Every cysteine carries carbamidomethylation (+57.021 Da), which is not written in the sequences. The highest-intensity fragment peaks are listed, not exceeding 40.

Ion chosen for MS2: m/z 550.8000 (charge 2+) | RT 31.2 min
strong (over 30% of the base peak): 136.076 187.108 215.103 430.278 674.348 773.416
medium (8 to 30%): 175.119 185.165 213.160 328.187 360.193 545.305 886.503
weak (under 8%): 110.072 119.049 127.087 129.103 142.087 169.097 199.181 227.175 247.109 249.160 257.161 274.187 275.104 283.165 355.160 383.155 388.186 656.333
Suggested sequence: DVLVEDGVVR
Certainty: confident
Modified residues: none; Calculated monoisotopic mass: 1099.5873 Da; Precursor error: -1.7 ppm; Share of listed intensity explained: 68%; Backbone bonds with an ion: 7 of 9; Protein match: Dihydropyrimidinase (DPYS, Q14117); Location: 24-33; Organism: Homo sapiens; Neutral mass: 1099.585 Da; Order taken from the database: D1-V2, G7-V8
Assignments: [(175.119, "y1"), (185.165, "VL-CO internal"), (187.108, "a2"), (213.160, "VL internal"), (215.103, "b2"), (257.161, "y2-NH3"), (274.187, "y2"), (328.187, "b3"), (430.278, "y4"), (545.305, "y5"), (656.333, "y6-H2O"), (674.348, "y6"), (773.416, "y7"), (886.503, "y8")]

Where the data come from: Sample from Homo sapiens. The data were collected using HCD fragmentation.